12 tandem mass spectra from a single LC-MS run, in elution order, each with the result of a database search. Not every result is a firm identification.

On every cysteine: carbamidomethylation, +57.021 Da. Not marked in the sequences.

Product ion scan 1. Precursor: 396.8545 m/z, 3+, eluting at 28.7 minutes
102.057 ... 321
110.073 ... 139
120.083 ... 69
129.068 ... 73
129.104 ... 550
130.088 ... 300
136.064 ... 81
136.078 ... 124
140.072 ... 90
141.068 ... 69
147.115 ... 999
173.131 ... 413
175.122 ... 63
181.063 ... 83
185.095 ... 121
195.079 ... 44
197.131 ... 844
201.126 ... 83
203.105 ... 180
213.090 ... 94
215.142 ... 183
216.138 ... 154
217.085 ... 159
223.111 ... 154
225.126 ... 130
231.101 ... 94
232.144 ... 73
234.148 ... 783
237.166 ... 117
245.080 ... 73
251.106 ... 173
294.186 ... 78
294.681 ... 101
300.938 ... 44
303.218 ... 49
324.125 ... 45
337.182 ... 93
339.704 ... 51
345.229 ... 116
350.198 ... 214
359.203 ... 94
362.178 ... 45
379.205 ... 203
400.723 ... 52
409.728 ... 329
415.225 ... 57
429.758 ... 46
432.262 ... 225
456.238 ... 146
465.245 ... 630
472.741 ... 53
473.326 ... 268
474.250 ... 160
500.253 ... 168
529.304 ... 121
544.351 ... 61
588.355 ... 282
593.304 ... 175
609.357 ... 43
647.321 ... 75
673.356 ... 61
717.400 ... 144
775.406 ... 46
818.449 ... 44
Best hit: DEDGVTHM[Oxidation]LR
Assignment confidence: 0.90
Alternative assignments: n/a
Calculated mass: 1187.5241 Da | Precursor mass error: +14.8 ppm | Cleavages seen: 4 of 9 | Protein's organism: Carnobacterium divergens
Ions assigned:
175.122 y1
673.356 y5
337.182 y5 2+
415.225 y7 2+
472.741 y8 2+
245.080 b2
609.357 y5-CH4SO
217.085 a2
102.057 immonium E
110.073 immonium H

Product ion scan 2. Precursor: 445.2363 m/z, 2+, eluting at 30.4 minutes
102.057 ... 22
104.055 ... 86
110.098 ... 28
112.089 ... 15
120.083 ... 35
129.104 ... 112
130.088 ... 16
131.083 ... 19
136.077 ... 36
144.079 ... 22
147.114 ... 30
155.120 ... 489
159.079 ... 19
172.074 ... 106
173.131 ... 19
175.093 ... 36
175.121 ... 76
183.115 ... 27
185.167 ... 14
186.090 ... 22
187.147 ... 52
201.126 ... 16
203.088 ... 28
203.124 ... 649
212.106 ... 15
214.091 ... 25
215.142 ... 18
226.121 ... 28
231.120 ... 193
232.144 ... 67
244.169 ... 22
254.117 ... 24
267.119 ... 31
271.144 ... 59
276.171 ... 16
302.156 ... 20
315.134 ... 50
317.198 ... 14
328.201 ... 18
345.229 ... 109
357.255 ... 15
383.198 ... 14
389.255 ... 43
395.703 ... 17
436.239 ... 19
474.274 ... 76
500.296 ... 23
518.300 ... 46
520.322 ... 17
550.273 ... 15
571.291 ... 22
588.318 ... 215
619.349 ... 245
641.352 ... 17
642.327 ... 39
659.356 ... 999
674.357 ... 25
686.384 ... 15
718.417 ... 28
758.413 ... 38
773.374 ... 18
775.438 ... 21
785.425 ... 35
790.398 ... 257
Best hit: VMANEIGR
Assignment confidence: 0.99
Alternative assignments: n/a
Calculated mass: 888.4487 Da | Precursor mass error: +10.5 ppm | Cleavages seen: 7 of 7 | Protein's organism: Carnobacterium divergens
Ions assigned:
175.121 y1
232.144 y2
345.229 y3
474.274 y4
588.318 y5
659.356 y6
790.398 y7
395.703 y7 2+
231.120 b2
302.156 b3
328.201 y3-NH3
571.291 y5-NH3
642.327 y6-NH3
773.374 y7-NH3
203.124 a2
175.093 internal-MA-CO
186.090 internal-AN
203.088 internal-MA
315.134 internal-ANE
102.057 immonium E
104.055 immonium M
112.089 immonium R-NH3

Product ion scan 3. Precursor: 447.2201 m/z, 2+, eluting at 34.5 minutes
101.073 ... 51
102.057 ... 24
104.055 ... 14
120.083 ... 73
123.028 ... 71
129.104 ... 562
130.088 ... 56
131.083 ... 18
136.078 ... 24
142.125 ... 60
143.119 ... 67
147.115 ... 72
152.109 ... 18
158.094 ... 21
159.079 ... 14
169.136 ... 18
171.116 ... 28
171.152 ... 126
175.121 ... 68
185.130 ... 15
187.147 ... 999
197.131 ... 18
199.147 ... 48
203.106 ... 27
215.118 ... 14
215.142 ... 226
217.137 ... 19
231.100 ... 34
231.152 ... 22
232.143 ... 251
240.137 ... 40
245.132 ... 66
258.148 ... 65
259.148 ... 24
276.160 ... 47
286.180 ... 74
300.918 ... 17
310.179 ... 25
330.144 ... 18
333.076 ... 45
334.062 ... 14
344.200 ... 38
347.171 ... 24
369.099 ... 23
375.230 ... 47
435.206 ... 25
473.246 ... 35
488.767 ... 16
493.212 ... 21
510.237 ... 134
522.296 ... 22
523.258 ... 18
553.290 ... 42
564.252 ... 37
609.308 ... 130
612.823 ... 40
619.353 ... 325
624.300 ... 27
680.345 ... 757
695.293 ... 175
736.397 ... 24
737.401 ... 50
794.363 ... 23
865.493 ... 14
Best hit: VVMEMER
Assignment confidence: 0.90
Alternative assignments: n/a
Calculated mass: 892.4147 Da | Precursor mass error: +12.3 ppm | Cleavages seen: 5 of 6
Ions assigned:
175.121 y1
435.206 y3
564.252 y4
695.293 y5
794.363 y6
199.147 b2
158.094 y1-NH3
171.152 a2
102.057 immonium E
104.055 immonium M

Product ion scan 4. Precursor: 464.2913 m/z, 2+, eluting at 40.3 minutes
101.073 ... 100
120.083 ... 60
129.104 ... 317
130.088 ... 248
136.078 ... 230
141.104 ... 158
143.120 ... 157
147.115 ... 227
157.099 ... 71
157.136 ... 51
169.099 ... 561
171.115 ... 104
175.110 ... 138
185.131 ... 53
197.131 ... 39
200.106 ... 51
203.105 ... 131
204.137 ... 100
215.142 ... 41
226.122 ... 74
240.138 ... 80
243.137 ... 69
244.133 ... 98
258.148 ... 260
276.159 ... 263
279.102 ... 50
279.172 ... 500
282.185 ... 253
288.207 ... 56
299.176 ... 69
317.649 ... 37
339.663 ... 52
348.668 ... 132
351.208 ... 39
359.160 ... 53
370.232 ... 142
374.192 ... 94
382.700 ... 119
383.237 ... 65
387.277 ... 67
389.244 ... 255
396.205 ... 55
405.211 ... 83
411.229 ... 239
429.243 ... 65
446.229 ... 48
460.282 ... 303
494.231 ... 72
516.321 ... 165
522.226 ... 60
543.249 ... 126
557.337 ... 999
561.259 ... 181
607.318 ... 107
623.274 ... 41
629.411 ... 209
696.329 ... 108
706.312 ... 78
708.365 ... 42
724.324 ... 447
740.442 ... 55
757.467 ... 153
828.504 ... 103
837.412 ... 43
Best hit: VAQIEVIR
Assignment confidence: 0.90
Alternative assignments: n/a
Calculated mass: 926.5549 Da | Precursor mass error: +14.1 ppm | Cleavages seen: 6 of 7 | Protein's organism: Carnobacterium divergens
Ions assigned:
288.207 y2
387.277 y3
516.321 y4
629.411 y5
757.467 y6
828.504 y7
171.115 b2
299.176 b3
740.442 y6-NH3
370.232 y6-H2O 2+
143.120 a2
101.073 immonium Q
Probably mixed in: TTDKDYLPAIEK (3+, m/z 465.25): y1 147.115, b2 203.105, y2 276.159, y3 389.244, b4 446.229, y4 460.282, y5 557.337, b5 561.259, b6 724.324, b7 837.412

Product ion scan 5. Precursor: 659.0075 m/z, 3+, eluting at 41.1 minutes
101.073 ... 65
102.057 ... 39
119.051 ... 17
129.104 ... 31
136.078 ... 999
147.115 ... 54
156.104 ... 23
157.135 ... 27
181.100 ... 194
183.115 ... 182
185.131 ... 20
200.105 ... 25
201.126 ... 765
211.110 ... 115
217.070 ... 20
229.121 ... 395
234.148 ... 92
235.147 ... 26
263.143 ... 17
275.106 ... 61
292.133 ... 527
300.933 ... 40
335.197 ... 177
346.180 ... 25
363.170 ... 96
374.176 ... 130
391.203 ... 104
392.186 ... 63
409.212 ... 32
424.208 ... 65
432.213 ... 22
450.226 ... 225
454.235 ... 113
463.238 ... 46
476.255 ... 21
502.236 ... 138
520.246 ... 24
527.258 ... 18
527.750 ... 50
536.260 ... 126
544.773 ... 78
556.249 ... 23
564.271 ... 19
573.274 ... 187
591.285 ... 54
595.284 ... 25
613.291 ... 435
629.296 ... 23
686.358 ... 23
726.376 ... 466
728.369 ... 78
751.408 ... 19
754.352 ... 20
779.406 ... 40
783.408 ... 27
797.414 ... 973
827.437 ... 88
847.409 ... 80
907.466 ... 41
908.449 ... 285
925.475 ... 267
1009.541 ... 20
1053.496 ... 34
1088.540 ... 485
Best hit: RIDDEVVISTPGGDM[Oxidation]QVK
Assignment confidence: 0.90
Alternative assignments: n/a
Calculated mass: 1973.9728 Da | Precursor mass error: +14.1 ppm | Cleavages seen: 5 of 17 | Protein's organism: Carnobacterium divergens
Ions assigned:
147.115 y1
847.409 y8
424.208 y8 2+
629.296 b5
728.369 b6
827.437 b7
129.104 y1-H2O
686.358 y7-CH4SO
783.408 y8-CH4SO
1009.541 b9-H2O
101.073 immonium Q
102.057 immonium E
Probably mixed in: EVYQALYDTSK (2+, m/z 658.83): b2 229.121, y2 234.148, y3 335.197, b3 392.186, y4 450.226, b4 520.246, b5 591.285, y5 613.291, y6 726.376, y7 797.414, y8 925.475, y9 1088.540

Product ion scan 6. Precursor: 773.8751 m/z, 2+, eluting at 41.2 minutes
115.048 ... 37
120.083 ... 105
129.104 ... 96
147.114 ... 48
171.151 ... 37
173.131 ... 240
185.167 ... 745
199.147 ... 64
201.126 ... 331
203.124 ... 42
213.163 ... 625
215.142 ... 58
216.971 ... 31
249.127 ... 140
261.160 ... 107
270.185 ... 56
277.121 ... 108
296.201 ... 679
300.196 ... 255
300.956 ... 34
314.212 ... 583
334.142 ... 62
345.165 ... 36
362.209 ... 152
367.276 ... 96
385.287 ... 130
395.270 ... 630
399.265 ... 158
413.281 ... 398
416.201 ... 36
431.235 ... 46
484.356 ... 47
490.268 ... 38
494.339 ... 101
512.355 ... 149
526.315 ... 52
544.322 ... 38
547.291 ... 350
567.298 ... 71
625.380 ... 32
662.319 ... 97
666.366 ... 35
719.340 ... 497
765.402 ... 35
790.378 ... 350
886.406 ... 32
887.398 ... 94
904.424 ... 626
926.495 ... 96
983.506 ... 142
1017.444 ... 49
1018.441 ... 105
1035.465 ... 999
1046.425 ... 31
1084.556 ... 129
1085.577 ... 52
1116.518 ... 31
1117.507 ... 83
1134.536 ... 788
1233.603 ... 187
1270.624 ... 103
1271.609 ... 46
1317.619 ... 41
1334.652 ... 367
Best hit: FEGETGPYVQYTR
Assignment confidence: 0.90
Alternative assignments: n/a
Calculated mass: 1545.7100 Da | Precursor mass error: +16.6 ppm | Cleavages seen: 6 of 12
Ions assigned:
567.298 y4
666.366 y5
983.506 y8
1084.556 y9
1270.624 y11
277.121 b2
334.142 b3
249.127 a2
120.083 immonium F
Probably mixed in: VITVVMNAGDGQTNK (2+, m/z 773.91): y1 147.114, b2 213.163, y2 261.160, b3 314.212, y3 362.209, b4 413.281, y4 490.268, y5 547.291, y6 662.319, y7 719.340, y8 790.378, y9 904.424, y10 1035.465, y11 1134.536, y12 1233.603, y13 1334.652

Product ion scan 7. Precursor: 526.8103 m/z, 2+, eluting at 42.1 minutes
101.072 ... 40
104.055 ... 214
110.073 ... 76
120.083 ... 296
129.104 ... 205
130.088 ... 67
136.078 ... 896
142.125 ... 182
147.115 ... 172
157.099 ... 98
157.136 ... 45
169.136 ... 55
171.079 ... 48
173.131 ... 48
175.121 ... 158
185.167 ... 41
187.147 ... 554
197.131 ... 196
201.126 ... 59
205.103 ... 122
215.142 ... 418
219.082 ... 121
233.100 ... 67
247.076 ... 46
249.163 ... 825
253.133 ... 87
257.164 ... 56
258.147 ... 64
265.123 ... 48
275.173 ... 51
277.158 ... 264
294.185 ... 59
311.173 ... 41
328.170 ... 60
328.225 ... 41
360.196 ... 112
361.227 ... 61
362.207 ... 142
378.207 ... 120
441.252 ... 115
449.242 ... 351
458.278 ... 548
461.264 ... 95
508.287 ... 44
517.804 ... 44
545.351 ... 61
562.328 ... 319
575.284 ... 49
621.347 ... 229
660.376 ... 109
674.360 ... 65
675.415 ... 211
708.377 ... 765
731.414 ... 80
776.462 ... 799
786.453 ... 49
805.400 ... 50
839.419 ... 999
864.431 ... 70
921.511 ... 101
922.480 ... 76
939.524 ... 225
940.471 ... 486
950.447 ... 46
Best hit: IYTLISSQK
Assignment confidence: 0.99
Alternative assignments: n/a
Calculated mass: 1051.5914 Da | Precursor mass error: +13.9 ppm | Cleavages seen: 8 of 8
Ions assigned:
147.115 y1
275.173 y2
362.207 y3
449.242 y4
562.328 y5
675.415 y6
776.462 y7
939.524 y8
277.158 b2
378.207 b3
129.104 y1-H2O
130.088 y1-NH3
257.164 y2-H2O
258.147 y2-NH3
921.511 y8-H2O
461.264 y8-H2O 2+
360.196 b3-H2O
249.163 a2
517.804 precursor-H2O 2+
173.131 internal-IS-CO
187.147 internal-TL-CO
197.131 internal-TL-H2O
201.126 internal-IS
215.142 internal-TL
265.123 internal-YT
328.225 internal-TLI
101.072 immonium Q
136.078 immonium Y

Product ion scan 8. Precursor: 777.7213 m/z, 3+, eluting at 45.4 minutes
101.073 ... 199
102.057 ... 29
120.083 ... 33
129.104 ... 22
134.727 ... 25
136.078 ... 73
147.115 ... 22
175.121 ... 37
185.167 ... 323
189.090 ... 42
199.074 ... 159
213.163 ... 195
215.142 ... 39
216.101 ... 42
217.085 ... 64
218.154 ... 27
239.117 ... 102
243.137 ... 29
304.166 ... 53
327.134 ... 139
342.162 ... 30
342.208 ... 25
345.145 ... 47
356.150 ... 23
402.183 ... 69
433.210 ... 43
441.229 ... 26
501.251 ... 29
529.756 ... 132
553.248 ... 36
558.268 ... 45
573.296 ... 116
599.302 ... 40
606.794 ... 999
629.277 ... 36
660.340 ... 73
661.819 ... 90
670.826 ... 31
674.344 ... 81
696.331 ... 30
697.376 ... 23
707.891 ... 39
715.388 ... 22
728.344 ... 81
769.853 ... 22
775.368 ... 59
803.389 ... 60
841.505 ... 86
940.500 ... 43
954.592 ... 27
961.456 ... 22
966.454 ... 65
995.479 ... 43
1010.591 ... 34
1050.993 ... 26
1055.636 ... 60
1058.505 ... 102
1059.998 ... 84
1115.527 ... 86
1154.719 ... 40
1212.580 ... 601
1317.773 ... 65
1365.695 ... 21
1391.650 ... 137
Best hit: VLESAGFHVPAGAEYETPEEAK
Assignment confidence: 0.90
Alternative assignments: n/a
Calculated mass: 2330.1067 Da | Precursor mass error: +15.2 ppm | Cleavages seen: 9 of 21 | Protein's organism: Carnobacterium divergens
Ions assigned:
147.115 y1
218.154 y2
573.296 y5
674.344 y6
803.389 y7
966.454 y8
1391.650 y13
696.331 y13 2+
995.479 y19 2+
1059.998 y20 2+
213.163 b2
342.208 b3
940.500 b9
1365.695 b14
129.104 y1-H2O
1050.993 y20-H2O 2+
185.167 a2
216.101 internal-SAG
342.162 internal-GFH
345.145 internal-ESAG
356.150 internal-PEE
441.229 internal-GFHV
102.057 immonium E
120.083 immonium F
136.078 immonium Y
Probably mixed in: THYVTLPSQIIQR (2+, m/z 778.44): y1 175.121, b2 239.117, b3 402.183, b4 501.251, b6 715.388, y7 841.505, y8 954.592, y9 1055.636, y11 1317.773

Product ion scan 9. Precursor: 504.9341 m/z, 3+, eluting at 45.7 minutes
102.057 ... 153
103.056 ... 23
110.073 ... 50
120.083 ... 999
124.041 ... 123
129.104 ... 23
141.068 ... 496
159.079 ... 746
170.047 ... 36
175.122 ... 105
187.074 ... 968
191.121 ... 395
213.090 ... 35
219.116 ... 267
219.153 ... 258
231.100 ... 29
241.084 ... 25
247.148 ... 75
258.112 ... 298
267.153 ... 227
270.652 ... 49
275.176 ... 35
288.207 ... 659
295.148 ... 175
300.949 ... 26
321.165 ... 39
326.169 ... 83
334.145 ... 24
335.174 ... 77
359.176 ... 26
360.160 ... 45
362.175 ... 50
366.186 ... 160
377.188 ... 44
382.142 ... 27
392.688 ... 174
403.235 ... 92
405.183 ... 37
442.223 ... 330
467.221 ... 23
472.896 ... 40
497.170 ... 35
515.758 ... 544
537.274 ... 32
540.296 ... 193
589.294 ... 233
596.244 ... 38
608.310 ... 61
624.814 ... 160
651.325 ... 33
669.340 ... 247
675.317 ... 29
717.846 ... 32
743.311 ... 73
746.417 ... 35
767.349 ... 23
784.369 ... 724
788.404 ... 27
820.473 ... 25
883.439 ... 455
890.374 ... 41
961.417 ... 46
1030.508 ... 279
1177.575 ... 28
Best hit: EEPTHVLVAFDAGK
Assignment confidence: 0.60
Alternative assignments: n/a
Ions assigned:
275.176 y3
537.274 y5
608.310 y6
129.104 y1-H2O
241.084 b2-H2O
675.317 b6-H2O
788.404 b7-H2O
102.057 a1
231.100 a2
110.073 immonium H
120.083 immonium F

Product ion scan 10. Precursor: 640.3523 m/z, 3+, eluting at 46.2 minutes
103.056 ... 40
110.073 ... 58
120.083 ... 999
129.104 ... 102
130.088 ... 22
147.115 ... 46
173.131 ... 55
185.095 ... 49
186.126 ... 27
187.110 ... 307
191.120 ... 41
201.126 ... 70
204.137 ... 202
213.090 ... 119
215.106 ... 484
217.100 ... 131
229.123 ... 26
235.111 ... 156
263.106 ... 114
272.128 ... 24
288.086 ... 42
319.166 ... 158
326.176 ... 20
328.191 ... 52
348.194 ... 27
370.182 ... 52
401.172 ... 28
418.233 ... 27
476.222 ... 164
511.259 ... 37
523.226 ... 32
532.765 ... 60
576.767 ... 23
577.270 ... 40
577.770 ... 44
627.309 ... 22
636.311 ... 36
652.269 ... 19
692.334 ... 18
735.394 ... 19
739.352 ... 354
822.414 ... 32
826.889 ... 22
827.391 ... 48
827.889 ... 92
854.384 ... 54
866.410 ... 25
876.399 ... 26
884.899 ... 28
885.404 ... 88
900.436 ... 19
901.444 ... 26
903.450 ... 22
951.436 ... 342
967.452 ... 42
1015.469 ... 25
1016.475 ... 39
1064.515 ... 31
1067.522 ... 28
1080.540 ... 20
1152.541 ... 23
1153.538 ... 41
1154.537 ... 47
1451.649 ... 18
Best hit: KLPAVETLGSTSVICTDK
Assignment confidence: 0.90
Alternative assignments: n/a
Calculated mass: 1918.0081 Da | Precursor mass error: +14.0 ppm | Cleavages seen: 5 of 17
Ions assigned:
147.115 y1
523.226 y4
636.311 y5
822.414 y7
1067.522 y10
129.104 y1-H2O
130.088 y1-NH3
Probably mixed in: DVLPDPMYNSK (2+, m/z 639.81): b2 215.106, b3 328.191, y3 348.194, y4 511.259, y6 739.352, y7 854.384, y8 951.436

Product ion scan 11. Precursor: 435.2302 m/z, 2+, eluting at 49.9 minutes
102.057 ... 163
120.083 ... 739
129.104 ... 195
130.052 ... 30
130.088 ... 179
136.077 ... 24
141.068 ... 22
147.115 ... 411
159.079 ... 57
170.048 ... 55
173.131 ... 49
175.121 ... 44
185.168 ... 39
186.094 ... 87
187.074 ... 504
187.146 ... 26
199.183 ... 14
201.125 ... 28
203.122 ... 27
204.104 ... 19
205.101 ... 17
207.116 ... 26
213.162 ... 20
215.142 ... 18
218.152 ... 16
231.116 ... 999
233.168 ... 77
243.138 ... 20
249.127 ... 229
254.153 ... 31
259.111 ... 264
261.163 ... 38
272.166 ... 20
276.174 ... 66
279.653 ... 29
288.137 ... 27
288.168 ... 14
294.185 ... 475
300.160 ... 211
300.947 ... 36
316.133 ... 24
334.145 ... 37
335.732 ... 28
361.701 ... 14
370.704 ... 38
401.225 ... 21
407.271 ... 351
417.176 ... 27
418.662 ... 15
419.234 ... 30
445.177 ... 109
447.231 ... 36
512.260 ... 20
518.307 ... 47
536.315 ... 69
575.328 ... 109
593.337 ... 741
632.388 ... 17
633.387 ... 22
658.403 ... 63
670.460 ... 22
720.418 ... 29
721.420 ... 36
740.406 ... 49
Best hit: EFGELFK
Assignment confidence: 0.99
Alternative assignments: n/a
Calculated mass: 868.4331 Da | Precursor mass error: +14.7 ppm | Cleavages seen: 6 of 6 | Protein's organism: Carnobacterium divergens
Ions assigned:
147.115 y1
294.185 y2
407.271 y3
536.315 y4
593.337 y5
740.406 y6
370.704 y6 2+
334.145 b3
129.104 y1-H2O
130.088 y1-NH3
276.174 y2-H2O
518.307 y4-H2O
575.328 y5-H2O
288.168 y5-H2O 2+
361.701 y6-H2O 2+
259.111 b2-H2O
316.133 b3-H2O
445.177 b4-H2O
102.057 a1
249.127 a2
159.079 internal-GE-CO
187.074 internal-GE
205.101 internal-FG
215.142 internal-EL-CO
233.168 internal-LF-CO
243.138 internal-EL
261.163 internal-LF
300.160 internal-GEL
447.231 internal-FGEL
120.083 immonium F

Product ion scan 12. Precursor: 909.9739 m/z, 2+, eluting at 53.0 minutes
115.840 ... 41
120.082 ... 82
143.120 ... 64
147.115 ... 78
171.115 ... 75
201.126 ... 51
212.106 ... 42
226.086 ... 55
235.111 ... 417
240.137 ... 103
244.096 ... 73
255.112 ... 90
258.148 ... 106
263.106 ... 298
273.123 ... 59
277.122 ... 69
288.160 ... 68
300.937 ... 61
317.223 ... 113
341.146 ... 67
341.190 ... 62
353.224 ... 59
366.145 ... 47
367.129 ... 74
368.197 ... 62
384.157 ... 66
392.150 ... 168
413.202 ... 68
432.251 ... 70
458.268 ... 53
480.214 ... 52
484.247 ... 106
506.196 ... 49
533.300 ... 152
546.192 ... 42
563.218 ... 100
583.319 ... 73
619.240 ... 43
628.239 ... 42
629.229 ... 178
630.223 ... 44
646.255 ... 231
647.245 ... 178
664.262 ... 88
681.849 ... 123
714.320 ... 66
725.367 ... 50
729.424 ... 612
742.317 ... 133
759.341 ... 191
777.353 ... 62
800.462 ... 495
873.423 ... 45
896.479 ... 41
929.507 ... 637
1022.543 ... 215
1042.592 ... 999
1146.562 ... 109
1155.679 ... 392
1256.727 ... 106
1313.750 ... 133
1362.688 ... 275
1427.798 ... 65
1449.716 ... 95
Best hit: DFENGTIIEAPVTDAVK
Assignment confidence: 0.99
Alternative assignments: n/a
Calculated mass: 1817.9047 Da | Precursor mass error: +15.7 ppm | Cleavages seen: 13 of 16
Ions assigned:
147.115 y1
317.223 y3
432.251 y4
533.300 y5
729.424 y7
800.462 y8
929.507 y9
1042.592 y10
1155.679 y11
1256.727 y12
1313.750 y13
1427.798 y14
263.106 b2
392.150 b3
506.196 b4
563.218 b5
664.262 b6
777.353 b7
546.192 b5-NH3
646.255 b6-H2O
647.245 b6-NH3
759.341 b7-H2O
235.111 a2
143.120 internal-AV-CO
171.115 internal-AV
201.126 internal-VT
226.086 internal-EN-H2O
244.096 internal-EN
255.112 internal-NGT-H2O
273.123 internal-NGT
277.122 internal-FE
484.247 internal-PVTDA
583.319 internal-PVTDAV
120.082 immonium F

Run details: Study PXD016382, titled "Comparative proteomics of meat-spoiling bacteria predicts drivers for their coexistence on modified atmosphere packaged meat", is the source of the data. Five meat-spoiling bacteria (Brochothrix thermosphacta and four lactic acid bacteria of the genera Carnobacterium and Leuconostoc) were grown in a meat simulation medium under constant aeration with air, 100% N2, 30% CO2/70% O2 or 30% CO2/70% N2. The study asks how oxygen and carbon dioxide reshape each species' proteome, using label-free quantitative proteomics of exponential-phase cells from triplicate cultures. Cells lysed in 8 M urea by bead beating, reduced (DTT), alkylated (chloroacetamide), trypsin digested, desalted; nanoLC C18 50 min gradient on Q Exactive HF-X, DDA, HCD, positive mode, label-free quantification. The sample: material: bacterial cells; medium: meat simulation medium; time: exponential growth phase. Cleavage enzyme: trypsin. The instrument was Q Exactive HF-X, and the fragmentation method was HCD.